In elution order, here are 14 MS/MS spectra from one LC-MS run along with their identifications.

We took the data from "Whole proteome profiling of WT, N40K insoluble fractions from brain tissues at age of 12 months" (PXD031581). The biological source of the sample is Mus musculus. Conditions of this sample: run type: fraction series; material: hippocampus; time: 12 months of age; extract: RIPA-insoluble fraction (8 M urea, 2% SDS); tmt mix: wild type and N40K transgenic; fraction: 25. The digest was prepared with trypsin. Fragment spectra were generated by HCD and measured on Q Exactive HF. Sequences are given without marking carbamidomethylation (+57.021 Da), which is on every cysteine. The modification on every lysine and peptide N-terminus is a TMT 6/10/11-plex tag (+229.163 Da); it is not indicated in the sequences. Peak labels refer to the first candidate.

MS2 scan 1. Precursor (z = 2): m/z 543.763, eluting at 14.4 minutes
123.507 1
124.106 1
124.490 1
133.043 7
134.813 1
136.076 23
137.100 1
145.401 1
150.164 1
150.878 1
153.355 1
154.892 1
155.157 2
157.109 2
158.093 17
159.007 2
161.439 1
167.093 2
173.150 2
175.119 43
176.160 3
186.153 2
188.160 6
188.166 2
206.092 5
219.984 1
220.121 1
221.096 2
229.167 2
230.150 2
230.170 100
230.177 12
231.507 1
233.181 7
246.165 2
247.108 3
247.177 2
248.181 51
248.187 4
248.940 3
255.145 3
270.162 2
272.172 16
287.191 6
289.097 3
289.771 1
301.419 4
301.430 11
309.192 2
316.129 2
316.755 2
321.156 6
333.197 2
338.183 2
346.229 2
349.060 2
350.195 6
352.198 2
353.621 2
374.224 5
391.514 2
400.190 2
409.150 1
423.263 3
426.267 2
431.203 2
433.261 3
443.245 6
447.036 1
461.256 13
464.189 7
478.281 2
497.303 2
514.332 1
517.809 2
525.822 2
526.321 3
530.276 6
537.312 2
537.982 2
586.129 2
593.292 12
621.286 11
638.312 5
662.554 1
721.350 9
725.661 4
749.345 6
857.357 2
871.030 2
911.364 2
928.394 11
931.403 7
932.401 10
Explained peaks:
mz,ion
133.04,imm. C(cam)
136.08,imm. Y
157.11,y1-H2O
158.09,y1-NH3
175.12,y1
230.17,whole tag
287.19,b1
321.16,y2-NH3
338.18,y2
346.23,a2
374.22,b2
433.26,a3
443.25,b3-H2O
461.26,b3
593.29,a4
621.29,b4
721.35,a5
749.35,b5
Leading candidate: GSSCQYR, 98%
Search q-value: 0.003
Observed mass: 1085.511 Da

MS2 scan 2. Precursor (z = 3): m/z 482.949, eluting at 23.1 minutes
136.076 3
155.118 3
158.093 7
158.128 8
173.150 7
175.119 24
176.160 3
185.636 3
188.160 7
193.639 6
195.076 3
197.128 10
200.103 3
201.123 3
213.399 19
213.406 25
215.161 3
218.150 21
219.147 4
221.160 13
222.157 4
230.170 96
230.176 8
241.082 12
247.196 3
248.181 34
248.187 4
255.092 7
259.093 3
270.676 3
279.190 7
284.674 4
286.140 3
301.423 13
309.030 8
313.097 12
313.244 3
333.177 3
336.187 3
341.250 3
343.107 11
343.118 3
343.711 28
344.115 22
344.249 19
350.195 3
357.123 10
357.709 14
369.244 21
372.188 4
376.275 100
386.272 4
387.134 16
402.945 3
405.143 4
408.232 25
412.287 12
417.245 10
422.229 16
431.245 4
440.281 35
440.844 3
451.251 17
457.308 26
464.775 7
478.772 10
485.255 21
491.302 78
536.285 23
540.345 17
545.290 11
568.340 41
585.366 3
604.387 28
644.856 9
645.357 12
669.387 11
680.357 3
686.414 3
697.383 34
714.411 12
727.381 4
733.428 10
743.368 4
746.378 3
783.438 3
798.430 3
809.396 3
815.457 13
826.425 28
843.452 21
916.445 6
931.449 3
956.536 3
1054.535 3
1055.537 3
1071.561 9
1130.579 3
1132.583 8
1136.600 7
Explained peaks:
mz,ion
193.64,b1 2+
230.17,whole tag
284.67,b3-NH3 2+
357.71,b4 2+
376.28,y1
386.27,b1
422.23,b5 2+
440.28,b2-NH3
457.31,b2
478.77,b6 2+
491.30,y2
536.29,b7 2+
568.34,b3-NH3
585.37,b3
604.39,y3
686.41,a4
697.38,b4-NH3
714.41,b4
733.43,y4
815.46,a5
826.43,b5-NH3
843.45,b5
956.54,b6
1054.54,b7-NH3
1055.54,b7-NH3 M+1
1071.56,b7
Leading candidate: RAQEELDK, 99%
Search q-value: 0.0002
Observed mass: 1445.825 Da

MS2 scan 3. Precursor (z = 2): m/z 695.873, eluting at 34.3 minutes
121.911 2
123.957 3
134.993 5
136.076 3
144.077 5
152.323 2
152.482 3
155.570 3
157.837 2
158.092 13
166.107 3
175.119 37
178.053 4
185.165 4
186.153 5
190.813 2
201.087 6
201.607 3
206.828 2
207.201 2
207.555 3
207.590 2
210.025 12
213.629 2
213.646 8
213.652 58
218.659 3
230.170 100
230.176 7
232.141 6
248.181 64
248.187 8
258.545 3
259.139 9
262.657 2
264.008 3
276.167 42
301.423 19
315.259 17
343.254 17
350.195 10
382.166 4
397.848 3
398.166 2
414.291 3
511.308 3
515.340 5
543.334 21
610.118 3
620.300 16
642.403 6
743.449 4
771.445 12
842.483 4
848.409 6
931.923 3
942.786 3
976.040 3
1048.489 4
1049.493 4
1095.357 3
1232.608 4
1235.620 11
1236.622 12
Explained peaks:
mz,ion
158.09,y1-NH3
175.12,y1
230.17,whole tag
259.14,y2-NH3
276.17,y2
315.26,a1
343.25,b1
414.29,b2
515.34,a3
543.33,b3
620.30,y6
642.40,b4
743.45,a5
771.45,b5
842.48,b6
848.41,y8
1048.49,y10
1049.49,y10 M+1
Leading candidate: LAEVEASGETR, 99%
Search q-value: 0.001
Observed mass: 1389.731 Da

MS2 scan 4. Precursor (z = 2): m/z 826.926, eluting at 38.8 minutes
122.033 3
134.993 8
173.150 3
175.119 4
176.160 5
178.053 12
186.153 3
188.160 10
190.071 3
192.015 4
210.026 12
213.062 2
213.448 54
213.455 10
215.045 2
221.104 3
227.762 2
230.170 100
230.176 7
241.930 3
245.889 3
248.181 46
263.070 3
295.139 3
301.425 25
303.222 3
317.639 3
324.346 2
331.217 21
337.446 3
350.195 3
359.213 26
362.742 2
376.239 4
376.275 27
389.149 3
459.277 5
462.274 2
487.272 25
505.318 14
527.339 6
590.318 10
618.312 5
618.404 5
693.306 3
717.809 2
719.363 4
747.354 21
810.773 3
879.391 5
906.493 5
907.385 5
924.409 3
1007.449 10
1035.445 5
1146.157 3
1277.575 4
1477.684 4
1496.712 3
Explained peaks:
mz,ion
230.17,whole tag
331.22,a1
359.21,b1
376.28,y1
389.15,internal QME
459.28,a2
487.27,b2
505.32,y2
590.32,a3
618.31,b3
618.40,y3
719.36,a4
747.35,b4
879.39,a5
906.49,y5
907.39,b5
1007.45,a6
1035.45,b6
1277.58,b8
Leading candidate: EQMECQLEK, 99%
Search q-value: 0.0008
Observed mass: 1651.837 Da

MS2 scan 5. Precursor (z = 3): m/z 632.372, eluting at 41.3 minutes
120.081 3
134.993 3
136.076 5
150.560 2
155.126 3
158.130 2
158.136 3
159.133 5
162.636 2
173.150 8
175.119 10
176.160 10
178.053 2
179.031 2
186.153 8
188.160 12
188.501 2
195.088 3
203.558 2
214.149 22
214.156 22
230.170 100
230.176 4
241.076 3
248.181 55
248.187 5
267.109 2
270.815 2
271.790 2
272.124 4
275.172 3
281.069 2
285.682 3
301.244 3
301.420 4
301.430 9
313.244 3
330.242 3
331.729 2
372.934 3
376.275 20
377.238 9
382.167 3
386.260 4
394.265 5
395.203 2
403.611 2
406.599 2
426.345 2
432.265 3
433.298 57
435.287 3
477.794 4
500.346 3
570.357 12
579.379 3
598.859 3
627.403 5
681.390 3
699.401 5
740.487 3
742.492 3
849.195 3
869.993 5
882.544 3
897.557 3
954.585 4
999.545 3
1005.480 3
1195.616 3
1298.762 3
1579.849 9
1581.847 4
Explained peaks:
mz,ion
120.08,imm. F
136.08,imm. Y
230.17,whole tag
285.68,y3 2+
376.28,y1
377.24,b1
433.30,y2
477.79,b4 2+
570.36,y3
598.86,b6 2+
681.39,y4-H2O
699.40,y4
897.56,b3
954.59,b4
Leading candidate: FKYGIEEHGK, 99%
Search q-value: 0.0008
Observed mass: 1894.094 Da

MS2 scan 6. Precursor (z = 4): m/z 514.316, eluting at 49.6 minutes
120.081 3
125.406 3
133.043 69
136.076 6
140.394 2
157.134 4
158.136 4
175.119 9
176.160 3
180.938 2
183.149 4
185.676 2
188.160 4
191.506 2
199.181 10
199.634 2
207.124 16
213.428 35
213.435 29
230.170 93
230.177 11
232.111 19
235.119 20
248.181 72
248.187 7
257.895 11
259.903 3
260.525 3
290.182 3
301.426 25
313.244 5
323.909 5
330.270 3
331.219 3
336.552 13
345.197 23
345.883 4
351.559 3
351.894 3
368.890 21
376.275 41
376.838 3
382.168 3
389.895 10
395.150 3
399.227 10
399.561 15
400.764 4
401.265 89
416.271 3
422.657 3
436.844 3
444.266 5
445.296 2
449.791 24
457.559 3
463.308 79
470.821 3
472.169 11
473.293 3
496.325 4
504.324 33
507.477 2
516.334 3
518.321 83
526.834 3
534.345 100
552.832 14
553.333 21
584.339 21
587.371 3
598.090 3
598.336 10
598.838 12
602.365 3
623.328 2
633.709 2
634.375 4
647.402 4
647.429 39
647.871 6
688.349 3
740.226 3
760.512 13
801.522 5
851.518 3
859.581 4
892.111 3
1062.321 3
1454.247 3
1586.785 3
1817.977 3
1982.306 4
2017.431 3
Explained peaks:
mz,ion
133.04,imm. C(cam)
207.12,internal PH-CO
230.17,whole tag
235.12,internal PH
345.20,b1
345.88,b5 3+
376.28,y1
395.15,internal PHC
399.23,b6 3+
401.27,b3 2+
416.27,a2
444.27,b2
445.30,y2-H2O
449.79,b4 2+
463.31,y2
516.33,y3-H2O
518.32,b5 2+
534.35,y3
598.34,b6 2+
598.84,b6 2+ M+1
647.43,y4
647.87,b7 2+
760.51,y5
801.52,b3
859.58,y6
Leading candidate: DVKPHCVLLASK, 99%
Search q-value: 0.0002
Observed mass: 2053.235 Da

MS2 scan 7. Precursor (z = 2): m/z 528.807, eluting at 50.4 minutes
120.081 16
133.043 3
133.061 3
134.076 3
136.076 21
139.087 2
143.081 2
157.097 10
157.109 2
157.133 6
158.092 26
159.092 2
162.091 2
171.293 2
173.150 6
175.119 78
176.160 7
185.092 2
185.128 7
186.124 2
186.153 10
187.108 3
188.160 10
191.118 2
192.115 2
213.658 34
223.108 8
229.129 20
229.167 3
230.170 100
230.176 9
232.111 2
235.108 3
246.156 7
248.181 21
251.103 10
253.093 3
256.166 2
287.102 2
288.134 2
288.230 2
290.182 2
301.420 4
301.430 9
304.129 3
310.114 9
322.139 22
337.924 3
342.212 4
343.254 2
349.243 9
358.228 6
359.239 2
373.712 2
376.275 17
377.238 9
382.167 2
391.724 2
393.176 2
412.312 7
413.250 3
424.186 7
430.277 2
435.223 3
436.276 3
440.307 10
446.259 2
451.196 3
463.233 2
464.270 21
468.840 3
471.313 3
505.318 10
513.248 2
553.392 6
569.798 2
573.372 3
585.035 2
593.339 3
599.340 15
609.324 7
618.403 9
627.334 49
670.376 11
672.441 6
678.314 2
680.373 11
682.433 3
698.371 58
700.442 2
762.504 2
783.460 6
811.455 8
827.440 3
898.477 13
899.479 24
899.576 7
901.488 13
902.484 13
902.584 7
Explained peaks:
mz,ion
120.08,imm. F
136.08,imm. Y
157.11,y1-H2O
157.13,internal AL-CO
158.09,y1-NH3
175.12,y1
185.13,internal AL
223.11,internal SY-CO
229.13,y2-NH3
230.17,whole tag
235.11,internal YA
246.16,y2
251.10,internal SY
256.17,internal ALA
304.13,internal SYA-H2O
322.14,internal SYA
342.21,y3-NH3
349.24,a1
359.24,y3
377.24,b1
413.25,y4-NH3
430.28,y4
435.22,internal SYAL
436.28,a2
446.26,b2-H2O
464.27,b2
593.34,y5
599.34,a3
609.32,b3-H2O
627.33,b3
670.38,a4
680.37,y6
698.37,b4
783.46,a5
811.46,b5
Leading candidate: FSYALAR, 99%
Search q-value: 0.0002
Observed mass: 1055.599 Da

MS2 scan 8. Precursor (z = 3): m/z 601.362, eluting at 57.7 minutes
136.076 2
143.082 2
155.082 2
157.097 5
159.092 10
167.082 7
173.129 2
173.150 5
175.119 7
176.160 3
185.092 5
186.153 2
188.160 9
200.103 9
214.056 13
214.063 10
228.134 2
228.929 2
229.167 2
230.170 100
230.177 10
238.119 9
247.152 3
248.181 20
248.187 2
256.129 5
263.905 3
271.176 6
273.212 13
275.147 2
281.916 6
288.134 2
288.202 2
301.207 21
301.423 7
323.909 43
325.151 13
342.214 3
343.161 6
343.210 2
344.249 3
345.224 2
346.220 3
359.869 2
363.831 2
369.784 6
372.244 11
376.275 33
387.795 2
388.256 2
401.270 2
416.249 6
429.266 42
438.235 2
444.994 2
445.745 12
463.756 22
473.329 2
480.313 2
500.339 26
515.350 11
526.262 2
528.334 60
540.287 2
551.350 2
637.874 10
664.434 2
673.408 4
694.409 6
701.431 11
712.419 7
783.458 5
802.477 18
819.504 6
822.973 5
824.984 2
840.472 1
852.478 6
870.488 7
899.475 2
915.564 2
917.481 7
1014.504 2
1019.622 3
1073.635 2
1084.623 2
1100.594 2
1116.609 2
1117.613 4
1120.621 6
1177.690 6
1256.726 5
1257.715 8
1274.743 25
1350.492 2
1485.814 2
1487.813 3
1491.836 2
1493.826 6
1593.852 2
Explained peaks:
mz,ion
157.10,internal GV
159.09,imm. W
167.08,internal PS-H2O
185.09,internal PS
228.13,internal AGV
230.17,whole tag
238.12,internal PSA-H2O
256.13,internal PSA
273.21,a1
288.13,internal TW
301.21,b1
343.16,internal PSAS
344.25,a2
372.24,b2
376.28,y1
401.27,a3
429.27,b3
500.34,a4
515.35,y2-NH3
528.33,b4
637.87,y9 2+
694.41,b6-H2O
701.43,y3-NH3
712.42,b6
783.46,b7
802.48,y4-NH3
819.50,y4
852.48,b8-H2O
870.49,b8
915.56,y5-NH3
1019.62,y6
1073.64,y7-NH3
1084.62,b10
1177.69,y8
1256.73,y9-H2O
1257.72,y9-NH3
1274.74,y9
Leading candidate: AAGVPSASITWRK, 99%
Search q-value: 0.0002
Observed mass: 1801.064 Da

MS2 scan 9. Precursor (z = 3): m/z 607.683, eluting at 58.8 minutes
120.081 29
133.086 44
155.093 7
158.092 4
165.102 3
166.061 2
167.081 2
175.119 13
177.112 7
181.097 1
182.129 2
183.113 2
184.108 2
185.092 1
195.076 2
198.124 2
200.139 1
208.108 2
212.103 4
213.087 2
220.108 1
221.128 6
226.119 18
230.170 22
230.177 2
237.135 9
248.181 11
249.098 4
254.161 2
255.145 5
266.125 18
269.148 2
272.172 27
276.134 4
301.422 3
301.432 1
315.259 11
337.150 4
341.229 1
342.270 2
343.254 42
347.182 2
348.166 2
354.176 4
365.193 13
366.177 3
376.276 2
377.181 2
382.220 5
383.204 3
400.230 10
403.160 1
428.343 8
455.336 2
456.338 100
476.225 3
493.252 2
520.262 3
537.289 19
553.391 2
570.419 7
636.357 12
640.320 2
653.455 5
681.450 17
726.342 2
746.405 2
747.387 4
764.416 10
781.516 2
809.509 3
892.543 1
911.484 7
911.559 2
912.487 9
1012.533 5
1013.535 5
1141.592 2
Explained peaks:
mz,ion
120.08,imm. F
158.09,y1-NH3
175.12,y1
198.12,internal PQ-CO
226.12,internal PQ
230.17,whole tag
237.14,internal VH
254.16,y2-H2O
255.15,y2-NH3
266.13,internal HQ
269.15,y4 2+
272.17,y2
276.13,internal FQ
315.26,a1
343.25,b1
354.18,internal PQQ
365.19,internal QVH
377.18,internal QTF
382.22,y3-H2O
383.20,y3-NH3
400.23,y3
428.34,a2
456.34,b2
493.25,internal QVHQ
520.26,y4-NH3
537.29,y4
553.39,b3
636.36,y5
653.46,a4
681.45,b4
747.39,y6-NH3
764.42,y6
781.52,a5
809.51,b5
892.54,b6-H2O
911.48,y7
1012.53,y8
1013.54,y8 M+1
Leading candidate: LLPQQTFQVHQPR, 99%
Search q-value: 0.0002
Observed mass: 1820.027 Da

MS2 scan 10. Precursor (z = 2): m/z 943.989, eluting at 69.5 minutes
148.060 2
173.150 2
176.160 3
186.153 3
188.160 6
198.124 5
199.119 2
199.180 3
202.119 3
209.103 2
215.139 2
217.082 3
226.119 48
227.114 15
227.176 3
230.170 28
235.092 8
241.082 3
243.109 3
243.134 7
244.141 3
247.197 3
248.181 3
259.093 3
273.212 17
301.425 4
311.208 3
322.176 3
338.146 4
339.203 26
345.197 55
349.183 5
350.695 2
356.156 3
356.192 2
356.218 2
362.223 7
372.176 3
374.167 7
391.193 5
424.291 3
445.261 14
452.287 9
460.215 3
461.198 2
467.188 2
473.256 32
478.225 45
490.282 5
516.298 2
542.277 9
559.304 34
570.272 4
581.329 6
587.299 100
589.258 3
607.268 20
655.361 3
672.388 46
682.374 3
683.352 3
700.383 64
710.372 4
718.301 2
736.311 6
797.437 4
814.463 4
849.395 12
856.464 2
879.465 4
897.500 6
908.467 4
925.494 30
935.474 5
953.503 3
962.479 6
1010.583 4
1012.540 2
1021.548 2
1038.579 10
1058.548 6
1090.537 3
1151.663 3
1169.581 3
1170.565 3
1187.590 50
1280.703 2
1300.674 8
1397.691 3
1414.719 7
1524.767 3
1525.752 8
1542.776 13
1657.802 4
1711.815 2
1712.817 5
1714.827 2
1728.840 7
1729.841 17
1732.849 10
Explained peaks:
mz,ion
148.06,y1
198.12,internal PQ-CO
199.18,internal IL-CO
215.14,internal LE-CO
217.08,y2-H2O
226.12,internal PQ
227.18,internal IL
230.17,whole tag
235.09,y2
241.08,internal EE-H2O
243.11,internal QN
243.13,internal LE
244.14,internal SR
259.09,internal EE
339.20,internal LPQ
345.20,b1
356.19,internal QNL
356.22,internal ILE
372.18,internal LEE
374.17,y3-NH3
391.19,y3
445.26,a2
452.29,internal LPQI
460.22,y4-H2O
461.20,y4-NH3
473.26,b2
478.23,y4
559.30,a3
570.27,b3-NH3
581.33,internal PQILE
587.30,b3
589.26,y5-H2O
607.27,y5
672.39,a4
682.37,b4-H2O
683.35,b4-NH3
700.38,b4
710.37,internal PQILEE
718.30,y6-H2O
736.31,y6
797.44,b5
849.40,y7
897.50,a6
908.47,b6-NH3
925.49,b6
935.47,precursor-NH3 2+
962.48,y8
1010.58,a7
1021.55,b7-NH3
1038.58,b7
1090.54,y9
1151.66,b8
1169.58,y10-H2O
1170.57,y10-NH3
1187.59,y10
1280.70,b9
1300.67,y11
1397.69,y12-NH3
1414.72,y12
1524.77,y13-H2O
1525.75,y13-NH3
1542.78,y13
Leading candidate: DQNLPQILEESRSE, 99%
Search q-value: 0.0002
Observed mass: 1885.963 Da

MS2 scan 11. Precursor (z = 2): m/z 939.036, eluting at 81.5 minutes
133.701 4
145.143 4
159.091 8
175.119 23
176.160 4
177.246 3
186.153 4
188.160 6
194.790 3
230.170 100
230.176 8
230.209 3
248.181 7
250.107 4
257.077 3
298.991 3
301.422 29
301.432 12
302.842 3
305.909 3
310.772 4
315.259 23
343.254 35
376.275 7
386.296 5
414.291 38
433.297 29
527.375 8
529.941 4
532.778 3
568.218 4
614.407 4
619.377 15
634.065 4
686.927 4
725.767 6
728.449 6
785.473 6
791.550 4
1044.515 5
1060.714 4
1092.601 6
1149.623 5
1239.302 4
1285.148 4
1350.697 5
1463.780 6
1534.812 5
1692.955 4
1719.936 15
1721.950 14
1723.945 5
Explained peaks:
mz,ion
175.12,y1
230.17,whole tag
315.26,a1
343.25,b1
386.30,a2
414.29,b2
527.38,b3
614.41,b4
728.45,b5
785.47,b6
1092.60,y10
1149.62,y11
1350.70,y13
1463.78,y14
1534.81,y15
Leading candidate: LALSNGPAVSSTLVYR, 90%
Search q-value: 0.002
Observed mass: 1876.057 Da

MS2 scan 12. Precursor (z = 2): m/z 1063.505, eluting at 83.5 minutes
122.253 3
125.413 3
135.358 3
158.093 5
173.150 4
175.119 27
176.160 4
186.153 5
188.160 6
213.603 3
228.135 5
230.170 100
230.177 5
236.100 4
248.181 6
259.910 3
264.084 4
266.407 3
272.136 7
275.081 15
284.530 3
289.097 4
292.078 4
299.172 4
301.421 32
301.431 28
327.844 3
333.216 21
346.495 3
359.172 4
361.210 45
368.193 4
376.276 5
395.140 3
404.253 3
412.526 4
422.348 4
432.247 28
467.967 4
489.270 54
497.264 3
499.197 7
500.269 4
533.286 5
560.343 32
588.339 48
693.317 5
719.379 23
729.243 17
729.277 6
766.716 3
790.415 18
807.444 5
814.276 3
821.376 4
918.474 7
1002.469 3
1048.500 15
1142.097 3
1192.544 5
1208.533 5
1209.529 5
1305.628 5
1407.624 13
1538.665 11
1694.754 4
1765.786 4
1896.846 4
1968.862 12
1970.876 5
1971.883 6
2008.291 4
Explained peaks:
mz,ion
158.09,y1-NH3
175.12,y1
228.14,internal LN
230.17,whole tag
264.08,internal CM-CO
272.14,y2-NH3
275.08,internal CGG
289.10,internal QC
292.08,internal CM
299.17,internal GLQ
333.22,a1
359.17,internal MLN
361.21,b1
404.25,a2
432.25,b2
489.27,b3
533.29,y4
560.34,a4
588.34,b4
693.32,y5
719.38,b5
790.42,b6
821.38,y6
918.47,b7
1048.50,y9
1192.54,b10
1208.53,y10
1209.53,y10 M+1
1305.63,b11
1407.62,y12
1538.67,y13
1694.75,y15
1765.79,y16
Leading candidate: MAGVMAQCGGLQCMLNR, 99%
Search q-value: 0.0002
Observed mass: 2124.995 Da

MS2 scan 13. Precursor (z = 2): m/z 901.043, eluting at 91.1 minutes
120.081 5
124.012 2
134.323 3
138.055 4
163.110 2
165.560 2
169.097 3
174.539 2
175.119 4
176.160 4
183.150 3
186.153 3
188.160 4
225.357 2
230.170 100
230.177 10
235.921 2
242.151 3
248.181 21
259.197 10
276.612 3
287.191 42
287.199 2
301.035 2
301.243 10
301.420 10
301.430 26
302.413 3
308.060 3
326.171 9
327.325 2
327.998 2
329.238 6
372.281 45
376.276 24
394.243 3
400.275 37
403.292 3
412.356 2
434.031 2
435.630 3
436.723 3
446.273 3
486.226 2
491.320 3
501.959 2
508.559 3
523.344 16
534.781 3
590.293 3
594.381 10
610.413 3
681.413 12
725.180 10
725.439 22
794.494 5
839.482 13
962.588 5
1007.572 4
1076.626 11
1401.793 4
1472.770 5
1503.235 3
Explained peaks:
mz,ion
120.08,imm. F
169.10,internal PA
230.17,whole tag
259.20,a1
287.19,b1
326.17,internal PLD
372.28,a2
376.28,y1
400.28,b2
523.34,y2
594.38,y3
610.41,b4
681.41,y4
725.44,b5
794.49,y5
839.48,b7
962.59,y7
1007.57,b9
1076.63,y9
1401.79,y12
Leading candidate: GLPLDGGPALSAFK, 90%
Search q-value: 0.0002
Observed mass: 1800.071 Da

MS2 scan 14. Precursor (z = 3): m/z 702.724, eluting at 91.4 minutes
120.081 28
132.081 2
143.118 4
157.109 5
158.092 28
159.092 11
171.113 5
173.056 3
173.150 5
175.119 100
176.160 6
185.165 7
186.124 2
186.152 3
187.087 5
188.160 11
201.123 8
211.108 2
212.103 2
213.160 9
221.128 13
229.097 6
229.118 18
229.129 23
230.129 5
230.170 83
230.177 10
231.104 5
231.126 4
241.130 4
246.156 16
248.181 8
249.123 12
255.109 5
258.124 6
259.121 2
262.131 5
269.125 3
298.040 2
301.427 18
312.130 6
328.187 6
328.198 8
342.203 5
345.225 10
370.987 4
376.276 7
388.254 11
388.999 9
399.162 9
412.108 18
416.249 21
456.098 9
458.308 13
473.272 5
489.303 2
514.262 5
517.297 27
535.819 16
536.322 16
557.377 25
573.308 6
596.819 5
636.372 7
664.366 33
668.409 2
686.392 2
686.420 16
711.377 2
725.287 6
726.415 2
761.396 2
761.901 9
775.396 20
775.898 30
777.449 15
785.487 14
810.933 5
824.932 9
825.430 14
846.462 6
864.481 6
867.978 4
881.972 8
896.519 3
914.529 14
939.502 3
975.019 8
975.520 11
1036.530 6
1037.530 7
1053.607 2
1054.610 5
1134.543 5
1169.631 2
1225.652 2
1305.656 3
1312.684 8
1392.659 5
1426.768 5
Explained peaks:
mz,ion
120.08,imm. F
143.12,internal VA-CO
157.11,y1-H2O
158.09,y1-NH3
159.09,imm. W
171.11,internal VA
173.06,internal GD
175.12,y1
185.17,internal VL-CO
201.12,internal LS
211.11,internal EV-H2O
213.16,internal VL
221.13,internal TF-CO
229.12,internal EV
229.13,y2-NH3
230.17,whole tag
246.16,y2
249.12,internal TF
328.19,internal VEV
328.20,y3-NH3
342.20,internal EVL
345.23,y3
388.25,a1
416.25,b1
458.31,y4
489.30,a2
514.26,internal REVE
517.30,b2
535.82,y9 2+
536.32,y9 2+ M+1
557.38,y5
596.82,b8 2+
636.37,a3
664.37,b3
668.41,y6-H2O
686.42,y6
775.40,b11 2+
775.90,b11 2+ M+1
777.45,b4
785.49,y7
824.93,b12 2+
825.43,b12 2+ M+1
864.48,b5
896.52,y8-H2O
914.53,y8
1036.53,b7
1037.53,b7 M+1
1053.61,y9-NH3
1225.65,y11-NH3
1312.68,y12-NH3
Leading candidate: WTFLSGDREVEVLVAR, 99%
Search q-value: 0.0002
Observed mass: 2105.150 Da